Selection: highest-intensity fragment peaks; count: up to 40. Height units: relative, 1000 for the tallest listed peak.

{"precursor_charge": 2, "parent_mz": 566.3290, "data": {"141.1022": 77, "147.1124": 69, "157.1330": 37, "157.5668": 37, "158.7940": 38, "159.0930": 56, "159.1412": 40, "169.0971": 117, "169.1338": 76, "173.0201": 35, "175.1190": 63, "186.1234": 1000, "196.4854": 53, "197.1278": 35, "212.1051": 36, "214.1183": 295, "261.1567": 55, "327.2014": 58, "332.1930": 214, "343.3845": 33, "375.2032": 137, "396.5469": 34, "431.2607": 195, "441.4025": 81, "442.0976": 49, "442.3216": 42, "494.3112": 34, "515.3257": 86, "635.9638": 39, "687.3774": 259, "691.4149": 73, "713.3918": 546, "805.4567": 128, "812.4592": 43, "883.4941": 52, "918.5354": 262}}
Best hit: NVINFLVANK
Confidence: 99%
Theoretical neutral mass: 1130.6448 Da
Backbone bonds with an ion: 7 of 9
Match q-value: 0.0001
Neutral mass: 1130.643 Da
Annotated peaks: a2 = 186.1234, b2 = 214.1183, y8 = 918.5354, y3 = 332.1930, y4 = 431.2607, int(INF) = 375.2032, y7 = 805.4567, y6 = 691.4149, y1 = 147.1124, b3 = 327.2014, y2 = 261.1567

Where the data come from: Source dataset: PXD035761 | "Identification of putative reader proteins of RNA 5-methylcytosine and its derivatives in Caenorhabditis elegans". In terms of species, the sample is from Caenorhabditis elegans. Sample details: material: whole worm lysate, RNA bait pulldown; time: gravid adult; medium: NGM plates with E. coli HB101. Proteins were subjected to digestion with trypsin. Spectra were acquired on Q Exactive. Fragment m/z values are singly charged equivalents where a charge could be assigned, and as recorded otherwise.